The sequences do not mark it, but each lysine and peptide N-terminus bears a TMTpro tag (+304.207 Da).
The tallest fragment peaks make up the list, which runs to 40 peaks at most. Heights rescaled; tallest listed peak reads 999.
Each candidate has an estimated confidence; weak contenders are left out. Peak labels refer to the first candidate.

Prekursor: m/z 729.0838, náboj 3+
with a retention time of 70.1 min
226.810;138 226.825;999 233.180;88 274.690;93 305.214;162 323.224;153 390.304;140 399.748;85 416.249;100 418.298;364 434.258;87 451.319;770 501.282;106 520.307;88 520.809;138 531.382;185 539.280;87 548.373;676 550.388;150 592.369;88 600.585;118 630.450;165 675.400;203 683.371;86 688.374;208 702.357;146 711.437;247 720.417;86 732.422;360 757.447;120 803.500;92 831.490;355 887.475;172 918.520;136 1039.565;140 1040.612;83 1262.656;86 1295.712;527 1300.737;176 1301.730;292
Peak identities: 451.319 -> y1, 548.373 -> y2, 274.690 -> y2²⁺, 711.437 -> y3, 434.258 -> b1, 675.400 -> b3, 732.422 -> b4, 831.490 -> b5, 918.520 -> b6, 1262.656 -> b9, 803.500 -> a5, 305.214 -> intact tag
Best candidate: EIQGVSTENLVYPK - firm, 99%
Modified residues: only the fixed ones
Calculated monoisotopic mass: 2184.2287 Da
Precursor error: +0.4 ppm
Bond coverage: 9 of 13
From protein: Outer membrane beta-barrel domain-containing protein (Bd0829, Q6MPL9)
Protein's organism: Bdellovibrio bacteriovorus
Neutral mass: 2184.230 Da

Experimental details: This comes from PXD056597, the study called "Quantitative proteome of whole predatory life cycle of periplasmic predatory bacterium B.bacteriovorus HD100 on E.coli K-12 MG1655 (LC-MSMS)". The specimen is from Bdellovibrio bacteriovorus HD100. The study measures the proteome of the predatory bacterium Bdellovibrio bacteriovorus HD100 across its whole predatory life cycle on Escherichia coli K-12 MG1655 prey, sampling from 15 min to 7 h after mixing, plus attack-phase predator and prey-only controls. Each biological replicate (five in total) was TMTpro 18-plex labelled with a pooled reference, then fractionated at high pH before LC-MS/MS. The sample: strain: HD100 and K-12 MG1655; material: cell pellet; genotype: wild type; medium: Ca/HEPES buffer. Protease used: trypsin. Acquisition was done on Orbitrap Fusion Lumos.